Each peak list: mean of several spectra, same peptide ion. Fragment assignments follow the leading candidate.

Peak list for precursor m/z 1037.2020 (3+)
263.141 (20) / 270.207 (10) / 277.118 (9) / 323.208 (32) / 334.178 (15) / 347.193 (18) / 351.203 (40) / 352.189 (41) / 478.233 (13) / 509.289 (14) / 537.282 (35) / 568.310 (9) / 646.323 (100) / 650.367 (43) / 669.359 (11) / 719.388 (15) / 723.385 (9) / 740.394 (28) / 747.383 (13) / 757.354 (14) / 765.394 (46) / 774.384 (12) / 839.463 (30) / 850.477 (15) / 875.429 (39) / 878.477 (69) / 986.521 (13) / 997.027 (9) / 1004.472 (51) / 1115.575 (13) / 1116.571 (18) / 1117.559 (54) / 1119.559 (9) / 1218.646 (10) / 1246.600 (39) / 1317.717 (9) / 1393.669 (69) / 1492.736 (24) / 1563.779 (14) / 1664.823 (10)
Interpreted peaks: 347.193 y3+, 478.233 y4+, 646.323 y6+, 774.384 y7+, 875.429 y8+, 1004.472 y9+, 1117.559 y10+, 1246.600 y11+, 1393.669 y12+, 1492.736 y13+, 1563.779 y14+, 1664.823 y15+, 1116.571 y20++, 351.203 b4+, 537.282 b5+, 650.367 b6+, 765.394 b7+, 878.477 b8+, 1218.646 b11+, 1317.717 b12+, 997.027 b18++, 757.354 y7-NH3+, 747.383 b7-H2O+, 323.208 a4+, 509.289 a5+, 850.477 a8+, 277.118 internal FE, 568.310 internal PKDVQ, 669.359 internal PKDVQT
Putative IDs:
#1 PGPVWIDIPKDVQTAVFEIETQPAMAEK (confidence 99%)
Modified residues: none
Formula: C142H221N33O43S
Calculated mass: 3108.5842 Da
Explained intensity: 80%
Bonds covered: 19 of 27
From protein: Acetolactate synthase isozyme 1 large subunit (ilvB, P08142)
Protein's organism: Escherichia coli
Residues the ladder does not order: P1-V4, P9-D11, P23-A24, A26-K28

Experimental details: Species sampled: Escherichia coli. These are HCD spectra.